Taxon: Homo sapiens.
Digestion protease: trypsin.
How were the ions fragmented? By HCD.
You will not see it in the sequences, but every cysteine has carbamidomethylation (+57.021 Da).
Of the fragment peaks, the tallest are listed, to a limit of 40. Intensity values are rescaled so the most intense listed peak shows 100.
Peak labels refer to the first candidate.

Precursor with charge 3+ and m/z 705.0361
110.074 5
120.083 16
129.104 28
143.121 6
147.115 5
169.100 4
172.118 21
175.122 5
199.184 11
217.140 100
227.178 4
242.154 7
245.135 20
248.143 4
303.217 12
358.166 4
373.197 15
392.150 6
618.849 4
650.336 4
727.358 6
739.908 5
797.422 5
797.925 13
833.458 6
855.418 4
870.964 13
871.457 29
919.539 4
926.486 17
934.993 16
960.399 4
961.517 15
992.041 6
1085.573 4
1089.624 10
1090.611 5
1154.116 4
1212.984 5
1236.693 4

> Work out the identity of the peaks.
m/z 147.12: y1 +K
m/z 303.22: y2 +R
m/z 833.46: y7
m/z 961.52: y8 +Q
m/z 1089.62: y9 +K
m/z 1236.69: y10 +F
m/z 618.85: y10 2+
m/z 739.91: y12 2+ +EL
m/z 797.42: y13 2+ +D
m/z 870.96: y14 2+ +F
m/z 934.99: y15 2+ +Q
m/z 245.14: b2 +ML
m/z 373.20: b3 +Q
m/z 129.10: y1-H2O
m/z 926.49: y15-NH3 2+
m/z 217.14: a2
m/z 242.15: int(LQ)
m/z 358.17: int(DEL)
m/z 392.15: int(FDE)
m/z 120.08: F immonium

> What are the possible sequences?
MLQFDELFKQETGKDRK 99%

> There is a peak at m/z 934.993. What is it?
The peak at m/z 934.993 is assigned to y15 2+, which represents the last 15 residues (QFDELFKQETGKDRK), charge 2+.

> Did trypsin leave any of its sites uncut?
The enzyme failed to cut after K9, K14 and R16, giving a count of 3.

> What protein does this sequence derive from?
Alpha-N-acetylgalactosaminide alpha-2,6-sialyltransferase 5 (ST6GALNAC5, Q9BVH7), residues 209 to 225.

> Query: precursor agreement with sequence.
Against the calculated m/z of 705.0297, the error is +9.0 ppm.